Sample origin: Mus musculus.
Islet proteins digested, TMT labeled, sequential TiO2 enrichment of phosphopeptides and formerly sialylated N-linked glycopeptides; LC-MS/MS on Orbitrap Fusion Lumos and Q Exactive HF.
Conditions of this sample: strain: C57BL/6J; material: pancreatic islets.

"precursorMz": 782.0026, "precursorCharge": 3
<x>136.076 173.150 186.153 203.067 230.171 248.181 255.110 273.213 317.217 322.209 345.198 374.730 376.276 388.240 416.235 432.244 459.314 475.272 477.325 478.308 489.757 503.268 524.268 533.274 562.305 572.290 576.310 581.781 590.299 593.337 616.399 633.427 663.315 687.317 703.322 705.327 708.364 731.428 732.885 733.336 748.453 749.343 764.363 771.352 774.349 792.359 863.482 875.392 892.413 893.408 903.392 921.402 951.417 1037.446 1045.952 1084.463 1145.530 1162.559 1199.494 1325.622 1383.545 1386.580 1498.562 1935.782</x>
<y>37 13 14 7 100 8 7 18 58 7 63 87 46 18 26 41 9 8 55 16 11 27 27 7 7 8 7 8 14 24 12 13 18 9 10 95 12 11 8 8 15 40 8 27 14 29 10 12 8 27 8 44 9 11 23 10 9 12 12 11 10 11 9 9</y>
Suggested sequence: (+229.16)-DASSDSEYDS(+79.97)DDDRTK(+229.16) [99%]
Modified residues: a TMT 6/10/11-plex tag on the N-terminus, phosphorylation on S10 and a TMT 6/10/11-plex tag on K16
Chemical formula: C85[13C]8H145N22[15N]2O44P
Error: +2.8 ppm
Matched intensity: 82%
Bonds covered: 15 of 15
From protein: Eukaryotic translation initiation factor 5B (Eif5b, Q05D44)
Taxon: Mus musculus
Stretches of unproven order: none
Annotation:
Y immonium 136.076
internal-SD 203.067
cleaved tag 230.171
y3 2+ 317.217
b1 345.198
y4 2+ 374.730
y1 376.276
a2 388.240
b2 416.235
y5 2+ 432.244
y2-H2O 459.314
a3 475.272
y2 477.325
y6 2+ 489.757
b3 503.268
y7-H3PO4 2+ 524.268
a4 562.305
b4-H2O 572.290
y8-H3PO4 2+ 581.781
b4 590.299
y3-NH3 616.399
y3 633.427
y9-H3PO4 2+ 663.315
b5-H2O 687.317
b5 705.327
y4-NH3 731.428
y4 748.453
parent-H3PO4 3+ 749.343
a6 764.363
y11-H3PO4 2+ 771.352
b6-H2O 774.349
b6 792.359
y5 863.482
a7 893.408
b7-H2O 903.392
b7 921.402
y15-H3PO4 2+ 951.417
b8 1084.463
y8-H3PO4 1162.559
b9 1199.494
y9-H3PO4 1325.622
b11-H3PO4 1383.545
b12-H3PO4 1498.562